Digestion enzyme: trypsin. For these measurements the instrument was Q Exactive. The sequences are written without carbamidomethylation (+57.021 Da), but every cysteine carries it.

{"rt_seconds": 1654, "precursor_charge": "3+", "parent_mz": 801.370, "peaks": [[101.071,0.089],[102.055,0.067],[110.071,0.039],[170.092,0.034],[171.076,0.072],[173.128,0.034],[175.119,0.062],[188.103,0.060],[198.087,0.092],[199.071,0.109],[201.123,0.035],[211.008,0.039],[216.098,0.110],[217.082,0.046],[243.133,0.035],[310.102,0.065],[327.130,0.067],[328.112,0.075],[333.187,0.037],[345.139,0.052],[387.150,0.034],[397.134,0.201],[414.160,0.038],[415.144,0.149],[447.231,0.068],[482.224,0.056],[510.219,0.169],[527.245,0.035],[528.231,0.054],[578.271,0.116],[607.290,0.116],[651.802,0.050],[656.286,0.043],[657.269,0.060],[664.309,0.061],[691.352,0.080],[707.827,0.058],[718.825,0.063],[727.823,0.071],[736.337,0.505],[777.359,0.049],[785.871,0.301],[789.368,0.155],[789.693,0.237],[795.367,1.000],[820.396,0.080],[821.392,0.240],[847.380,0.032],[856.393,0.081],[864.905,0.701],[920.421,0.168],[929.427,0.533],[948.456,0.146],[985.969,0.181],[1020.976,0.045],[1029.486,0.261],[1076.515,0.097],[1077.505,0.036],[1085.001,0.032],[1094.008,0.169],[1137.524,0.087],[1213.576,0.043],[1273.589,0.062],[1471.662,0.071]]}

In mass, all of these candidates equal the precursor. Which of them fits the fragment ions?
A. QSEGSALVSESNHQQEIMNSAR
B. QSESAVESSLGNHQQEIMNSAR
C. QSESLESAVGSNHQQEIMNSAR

Candidate C: QSESLESAVGSNHQQEIMNSAR. The b and y ions that match come to 19 for A, 19 for B and 25 for C.

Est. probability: 0.99
Identified fragments: 101.071 a1, 102.055 immonium E, 110.071 immonium H, 173.128 SL-CO internal, 175.119 y1, 188.103 a2, 198.087 b2-H2O, 199.071 b2-NH3, 201.123 SL internal, 216.098 b2, 217.082 SE internal, 243.133 LE internal, 327.130 b3-H2O, 328.112 b3-NH3, 333.187 y3, 345.139 b3, 414.160 b4-H2O, 415.144 b4-NH3, 447.231 y4, 527.245 b5-H2O, 528.231 b5-NH3, 578.271 y5, 607.290 y10^2+, 656.286 b6-H2O, 657.269 b6-NH3, 664.309 y11^2+, 691.352 y6, 707.827 y12^2+, 718.825 b14-H2O^2+, 727.823 b14^2+, 736.337 y13^2+, 777.359 y14-NH3^2+, 785.871 y14^2+, 795.367 prec-H2O^3+, 820.396 y7, 821.392 y15^2+, 847.380 b16-H2O^2+, 864.905 y16^2+, 920.421 y17-H2O^2+, 929.427 y17^2+, 948.456 y8, 985.969 y18^2+, 1020.976 y19-NH3^2+, 1029.486 y19^2+, 1076.515 y9, 1085.001 y20-H2O^2+, 1094.008 y20^2+, 1137.524 y21^2+, 1213.576 y10, 1471.662 y13